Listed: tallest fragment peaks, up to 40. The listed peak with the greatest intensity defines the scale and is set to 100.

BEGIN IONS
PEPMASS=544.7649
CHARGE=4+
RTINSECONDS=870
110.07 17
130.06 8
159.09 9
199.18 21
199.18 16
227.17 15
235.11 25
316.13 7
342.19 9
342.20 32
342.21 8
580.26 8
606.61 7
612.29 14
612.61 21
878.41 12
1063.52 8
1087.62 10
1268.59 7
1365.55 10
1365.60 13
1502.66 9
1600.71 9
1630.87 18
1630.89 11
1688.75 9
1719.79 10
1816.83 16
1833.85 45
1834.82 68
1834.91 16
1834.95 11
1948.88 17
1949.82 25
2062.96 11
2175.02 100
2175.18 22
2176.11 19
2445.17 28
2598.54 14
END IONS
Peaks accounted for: 1600.71 (y12); 1834.82 (y14 +PH); 612.29 (y14^3+); 1949.82 (y15 +D); 2062.96 (y16 +I); 227.17 (b2 +LI); 342.20 (b3 +D); 316.13 (y2-NH3); 1719.79 (y13-H2O); 1816.83 (y14-H2O); 1688.75 (b14-H2O); 199.18 (a2); 110.07 (imm. H); 159.09 (imm. W)
Best match: LIDPHTQREEPFNEHWQ
Conf.: fairly confident
PTMs: none
Molecular formula: C97H138N28O30
From protein: Carbohydrate sulfotransferase 11 (CHST11, Q9NPF2)
Organism: Homo sapiens
Precursor neutral mass: 2175.030 Da
Order not fixed by the main ion series: P4-H5, T6-Q17

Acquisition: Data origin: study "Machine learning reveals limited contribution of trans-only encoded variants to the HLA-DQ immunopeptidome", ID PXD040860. The material is from Homo sapiens. Recorded for this sample: run type: fraction series; strain: IHW09093; material: HLA-homozygous B lymphoblastoid cells; medium: RPMI with 15% fetal bovine serum and sodium pyruvate; extract: HLA-DQ-bound peptides (SPVL3 antibody affinity eluate); fraction: RP-HPLC fraction 20. Undigested sample; no protease applied. MS used: TripleTOF 5600.